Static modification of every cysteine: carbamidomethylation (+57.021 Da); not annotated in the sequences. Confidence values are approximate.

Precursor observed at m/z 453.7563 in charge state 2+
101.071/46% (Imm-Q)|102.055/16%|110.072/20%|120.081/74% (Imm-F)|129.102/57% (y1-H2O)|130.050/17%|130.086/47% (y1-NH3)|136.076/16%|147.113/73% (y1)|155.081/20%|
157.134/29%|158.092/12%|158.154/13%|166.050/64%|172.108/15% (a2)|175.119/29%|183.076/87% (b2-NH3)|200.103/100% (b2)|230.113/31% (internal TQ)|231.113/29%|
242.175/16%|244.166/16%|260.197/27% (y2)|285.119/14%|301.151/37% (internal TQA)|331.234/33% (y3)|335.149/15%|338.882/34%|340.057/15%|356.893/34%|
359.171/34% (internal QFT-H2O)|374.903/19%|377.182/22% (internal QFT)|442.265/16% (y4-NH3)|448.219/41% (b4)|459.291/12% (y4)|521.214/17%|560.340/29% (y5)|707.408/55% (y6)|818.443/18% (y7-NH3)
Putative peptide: AQFTQALK
Estimated confidence: firm, 99%
Modifications: none | Bond coverage: 6 of 7 | Measured neutral mass: 905.498 Da

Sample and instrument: In terms of species, the sample is from Rattus norvegicus. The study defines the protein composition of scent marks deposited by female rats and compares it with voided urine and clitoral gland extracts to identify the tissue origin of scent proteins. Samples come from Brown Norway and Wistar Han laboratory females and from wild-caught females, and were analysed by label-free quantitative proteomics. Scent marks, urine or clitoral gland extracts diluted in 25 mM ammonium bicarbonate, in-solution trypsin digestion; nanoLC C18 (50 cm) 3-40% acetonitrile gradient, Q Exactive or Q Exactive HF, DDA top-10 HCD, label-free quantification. Digest: trypsin.